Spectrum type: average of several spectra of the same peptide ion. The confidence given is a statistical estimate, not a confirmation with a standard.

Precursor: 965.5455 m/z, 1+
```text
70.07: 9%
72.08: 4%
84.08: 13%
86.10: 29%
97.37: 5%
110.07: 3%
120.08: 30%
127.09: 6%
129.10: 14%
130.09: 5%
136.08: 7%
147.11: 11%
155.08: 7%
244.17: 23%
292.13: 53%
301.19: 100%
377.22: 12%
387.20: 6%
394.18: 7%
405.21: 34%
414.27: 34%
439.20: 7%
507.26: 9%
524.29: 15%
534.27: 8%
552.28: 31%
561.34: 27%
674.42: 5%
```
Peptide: SGFIFIGPK [99%]
Modifications: none
Elemental formula: C48H72N10O11
Calculated mass: 964.5382 Da
Matched intensity: 91%
Protein: Biotin carboxylase (accC, P24182)
Explained peaks: 70.07: imm(P), 84.08: imm(K-NH3), 86.10: imm(L/I), 120.08: imm(F), 127.09: internal GP-CO, 129.10: y1-H2O, 147.11: y1, 155.08: internal GP, 244.17: y2, 292.13: b3, 301.19: y3, 377.22: a4, 387.20: b4-H2O, 405.21: b4, 414.27: y4, 524.29: a5, 534.27: b5-H2O, 552.28: b5, 561.34: y5, 674.42: y6

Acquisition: Sample: Escherichia coli. Dissociation method: HCD.